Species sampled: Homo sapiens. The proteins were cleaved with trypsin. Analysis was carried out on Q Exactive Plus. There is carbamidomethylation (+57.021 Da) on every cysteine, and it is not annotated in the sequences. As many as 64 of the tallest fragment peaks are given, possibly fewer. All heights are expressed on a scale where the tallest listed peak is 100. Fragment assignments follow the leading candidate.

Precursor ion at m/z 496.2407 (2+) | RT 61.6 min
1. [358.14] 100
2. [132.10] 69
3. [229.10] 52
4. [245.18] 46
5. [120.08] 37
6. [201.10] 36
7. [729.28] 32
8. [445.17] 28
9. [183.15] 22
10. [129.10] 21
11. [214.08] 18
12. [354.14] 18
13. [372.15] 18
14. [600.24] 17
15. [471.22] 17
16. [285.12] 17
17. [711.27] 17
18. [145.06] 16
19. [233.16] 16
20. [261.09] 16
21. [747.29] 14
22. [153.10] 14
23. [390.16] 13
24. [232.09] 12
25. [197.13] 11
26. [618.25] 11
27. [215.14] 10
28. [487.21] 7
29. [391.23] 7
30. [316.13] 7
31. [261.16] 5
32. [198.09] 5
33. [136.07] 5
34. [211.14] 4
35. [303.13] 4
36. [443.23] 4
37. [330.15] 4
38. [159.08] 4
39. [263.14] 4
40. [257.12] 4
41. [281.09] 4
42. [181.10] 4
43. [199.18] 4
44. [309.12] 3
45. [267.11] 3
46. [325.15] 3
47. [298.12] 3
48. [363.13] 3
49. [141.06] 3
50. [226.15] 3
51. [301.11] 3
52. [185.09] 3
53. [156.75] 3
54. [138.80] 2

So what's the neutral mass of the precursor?
Neutral mass: 990.467 Da; formula: (m/z − 1.00728) × 2.

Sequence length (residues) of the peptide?
10 residues long.

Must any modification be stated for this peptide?
No, none to report.

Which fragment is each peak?
132.10	y_1+ +L
245.18	y_2+ +L
145.06	b_2+ +SG
232.09	b_3+ +S
303.13	b_4+ +A
390.16	b_5+ +S
487.21	b_6+ +P
618.25	b_7+ +M
747.29	b_8+ +E
214.08	b_3-H2O+
285.12	b_4-H2O+
372.15	b_5-H2O+
600.24	b_7-H2O+
729.28	b_8-H2O+
298.12	SPM-H2O internal
316.13	SPM internal
358.14	PME internal
445.17	SPME internal
471.22	PMEL internal

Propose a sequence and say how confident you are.
SGSASPMELL, probability 0.99

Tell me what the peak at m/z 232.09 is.
The identity of the m/z 232.09 peak is b_3+: the first 3 residues (SGS), charge 1+.

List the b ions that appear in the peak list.
b2, b3, b4, b5, b6, b7 and b8.

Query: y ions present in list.
y1 and y2.